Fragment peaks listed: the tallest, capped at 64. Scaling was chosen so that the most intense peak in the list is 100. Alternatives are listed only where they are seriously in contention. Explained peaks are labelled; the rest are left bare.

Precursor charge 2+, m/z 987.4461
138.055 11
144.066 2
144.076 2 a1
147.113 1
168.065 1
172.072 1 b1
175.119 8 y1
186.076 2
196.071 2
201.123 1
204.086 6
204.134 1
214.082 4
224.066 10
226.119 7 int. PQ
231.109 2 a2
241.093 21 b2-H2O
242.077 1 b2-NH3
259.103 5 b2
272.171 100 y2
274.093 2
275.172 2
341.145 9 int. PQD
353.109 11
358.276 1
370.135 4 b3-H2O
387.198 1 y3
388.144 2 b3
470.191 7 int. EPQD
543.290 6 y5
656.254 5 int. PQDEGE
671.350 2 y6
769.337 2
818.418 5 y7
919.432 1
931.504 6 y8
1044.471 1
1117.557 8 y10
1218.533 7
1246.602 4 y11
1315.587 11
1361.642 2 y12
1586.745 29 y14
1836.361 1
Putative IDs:
1. (+57.02)-NSEPQDEGELFQGVDPR, probability 0.90
Chemical formula: C82H124N24O33; Theoretical neutral mass: 1972.8763 Da; Explained intensity: 75%; Backbone bonds with an ion: 13 of 16; Protein match: Neurosecretory protein VGF (VGF, O15240); Location: 64-80; Species: Homo sapiens; Observed mass: 1972.878 Da; Order not fixed by the main ion series: P4-Q5, G8-E9, G13-V14

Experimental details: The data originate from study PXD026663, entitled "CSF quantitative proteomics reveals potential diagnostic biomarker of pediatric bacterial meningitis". The sample comes from Homo sapiens. The proteins had been digested by trypsin. Data were collected on Q Exactive. Where isotope peaks gave a fragment's charge, it was converted to its singly charged m/z.